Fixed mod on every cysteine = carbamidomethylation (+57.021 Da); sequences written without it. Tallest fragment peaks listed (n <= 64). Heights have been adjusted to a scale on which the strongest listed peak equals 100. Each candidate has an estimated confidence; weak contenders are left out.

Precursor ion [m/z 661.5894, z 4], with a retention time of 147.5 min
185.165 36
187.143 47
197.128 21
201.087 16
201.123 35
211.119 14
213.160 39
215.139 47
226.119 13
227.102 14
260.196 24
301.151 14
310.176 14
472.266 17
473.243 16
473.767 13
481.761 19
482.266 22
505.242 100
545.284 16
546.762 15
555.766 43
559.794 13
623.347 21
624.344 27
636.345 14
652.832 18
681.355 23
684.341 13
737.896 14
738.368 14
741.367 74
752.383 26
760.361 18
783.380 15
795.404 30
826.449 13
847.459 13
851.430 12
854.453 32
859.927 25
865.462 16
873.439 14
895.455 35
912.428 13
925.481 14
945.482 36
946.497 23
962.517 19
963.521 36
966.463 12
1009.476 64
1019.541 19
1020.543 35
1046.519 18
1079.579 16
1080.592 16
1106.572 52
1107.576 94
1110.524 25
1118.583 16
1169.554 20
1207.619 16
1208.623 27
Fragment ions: y2 +LK = 260.20 | y7 = 847.46 | y8^2 +V = 473.77 | y10 +GD = 1118.58 | y10^2 = 559.79 | y12^2 +DK = 681.36 | y13^2 +I = 737.90 | y14^2 +D = 795.40 | y15^2 +E = 859.93 | y16^2 +A = 895.46 | y22^2 = 1208.62 | b4 = 472.27 | b6 +PD = 684.34 | b7 +G = 741.37 | b8 +L = 854.45 | b9 +A = 925.48 | b11 +ED = 1169.55 | b21^3 = 752.38 | y15-NH3^2 = 851.43 | b2-NH3 = 211.12 | b15-NH3^2 = 783.38 | internal DKG = 301.15
Top hit: ARPFPDGLAEDIDKGDVSSRQELK
P(correct): 0.99
PTMs: none | Bond coverage: 14 of 23 | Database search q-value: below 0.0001 | Source protein: Elongation factor 2b (eef2b, Q6P3J5) | Position in protein: 606-629 | Organism: Danio rerio | Order taken from the database: A1-R2, P3-F4, P5-D6, D13-K14, G15-D16, S18-Q21, L23-K24

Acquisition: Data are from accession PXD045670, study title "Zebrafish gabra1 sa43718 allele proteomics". This sample is of Danio rerio origin. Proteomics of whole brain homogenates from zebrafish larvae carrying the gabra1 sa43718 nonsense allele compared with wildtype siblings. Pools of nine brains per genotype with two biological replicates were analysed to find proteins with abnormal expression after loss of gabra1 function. Conditions of this sample: material: whole brain homogenate. The protein sample was treated with trypsin for digestion. MS used: Q Exactive.